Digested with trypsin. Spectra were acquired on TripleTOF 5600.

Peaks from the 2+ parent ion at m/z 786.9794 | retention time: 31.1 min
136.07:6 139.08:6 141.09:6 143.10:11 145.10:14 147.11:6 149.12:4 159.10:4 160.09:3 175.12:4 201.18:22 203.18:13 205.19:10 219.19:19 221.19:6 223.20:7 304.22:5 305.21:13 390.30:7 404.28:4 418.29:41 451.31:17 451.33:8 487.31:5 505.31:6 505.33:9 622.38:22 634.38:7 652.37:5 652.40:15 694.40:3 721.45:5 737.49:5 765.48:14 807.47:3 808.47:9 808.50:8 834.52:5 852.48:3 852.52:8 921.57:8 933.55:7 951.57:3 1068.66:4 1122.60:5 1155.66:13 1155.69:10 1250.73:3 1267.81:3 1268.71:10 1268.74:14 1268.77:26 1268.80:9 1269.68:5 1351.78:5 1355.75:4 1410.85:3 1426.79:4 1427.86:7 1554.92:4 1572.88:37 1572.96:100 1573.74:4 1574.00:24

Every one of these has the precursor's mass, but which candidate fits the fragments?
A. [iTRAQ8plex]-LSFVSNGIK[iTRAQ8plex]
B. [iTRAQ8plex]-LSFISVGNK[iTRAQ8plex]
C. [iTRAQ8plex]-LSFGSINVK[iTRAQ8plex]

B - [iTRAQ8plex]-LSFISVGNK[iTRAQ8plex]. Matched ions (b and y): 6 for A, 11 for B and 6 for C.

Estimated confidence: 99%
Peak identities: y1 = 451.31; y3 = 622.38; y4 = 721.45; y6 = 921.57; y8 = 1155.66; b1 = 418.29; b2 = 505.33; b3 = 652.40; b4 = 765.48; b5 = 852.52; b6 = 951.57; b2-H2O = 487.31; b3-H2O = 634.38; b5-H2O = 834.52; a1 = 390.30; a4 = 737.49; p = 1572.96